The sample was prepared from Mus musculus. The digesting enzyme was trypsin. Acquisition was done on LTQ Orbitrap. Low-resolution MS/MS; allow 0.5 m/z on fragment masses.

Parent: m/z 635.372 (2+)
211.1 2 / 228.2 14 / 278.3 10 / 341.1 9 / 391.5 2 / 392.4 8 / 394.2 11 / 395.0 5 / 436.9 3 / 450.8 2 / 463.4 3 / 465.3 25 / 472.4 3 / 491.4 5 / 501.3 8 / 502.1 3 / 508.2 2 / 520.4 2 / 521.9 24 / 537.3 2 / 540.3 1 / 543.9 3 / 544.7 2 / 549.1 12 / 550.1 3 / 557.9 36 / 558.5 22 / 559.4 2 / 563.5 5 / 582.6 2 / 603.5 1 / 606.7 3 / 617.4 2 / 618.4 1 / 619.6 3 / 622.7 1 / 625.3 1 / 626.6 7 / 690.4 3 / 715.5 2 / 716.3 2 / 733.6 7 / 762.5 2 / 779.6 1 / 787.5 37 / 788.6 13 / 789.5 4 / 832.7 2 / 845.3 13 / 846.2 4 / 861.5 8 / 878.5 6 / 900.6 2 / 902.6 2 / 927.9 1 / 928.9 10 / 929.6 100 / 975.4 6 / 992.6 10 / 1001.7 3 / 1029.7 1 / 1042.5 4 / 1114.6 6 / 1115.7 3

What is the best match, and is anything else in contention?
LNIPVNQVNPR(+6.02)
Estimated probability: 99%

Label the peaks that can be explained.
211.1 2 unknown / 228.2 14 b2 / 278.3 10 y2 / 341.1 9 b3 / 391.5 2 unknown / 392.4 8 y3 / 394.2 11 unknown / 395.0 5 unknown / 436.9 3 unknown / 450.8 2 unknown / 463.4 3 unknown / 465.3 25 y8^2+ / 472.4 3 unknown / 491.4 5 y4 / 501.3 8 unknown / 502.1 3 unknown / 508.2 2 unknown / 520.4 2 unknown / 521.9 24 y9^2+ / 537.3 2 b5 / 540.3 1 unknown / 543.9 3 unknown / 544.7 2 unknown / 549.1 12 unknown / 550.1 3 unknown / 557.9 36 unknown / 558.5 22 unknown / 559.4 2 unknown / 563.5 5 unknown / 582.6 2 unknown / 603.5 1 unknown / 606.7 3 unknown / 617.4 2 unknown / 618.4 1 unknown / 619.6 3 y5 / 622.7 1 unknown / 625.3 1 unknown / 626.6 7 prec-H2O^2+ / 690.4 3 unknown / 715.5 2 unknown / 716.3 2 unknown / 733.6 7 y6 / 762.5 2 unknown / 779.6 1 unknown / 787.5 37 unknown / 788.6 13 unknown / 789.5 4 unknown / 832.7 2 unknown / 845.3 13 unknown / 846.2 4 unknown / 861.5 8 b8-NH3 / 878.5 6 b8 / 900.6 2 unknown / 902.6 2 unknown / 927.9 1 unknown / 928.9 10 unknown / 929.6 100 y8 / 975.4 6 unknown / 992.6 10 b9 / 1001.7 3 unknown / 1029.7 1 unknown / 1042.5 4 y9 / 1114.6 6 unknown / 1115.7 3 unknown

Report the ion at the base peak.
At m/z 929.6 the ion is y8, which denotes the last 8 residues (PVNQVNPR), charge 1+.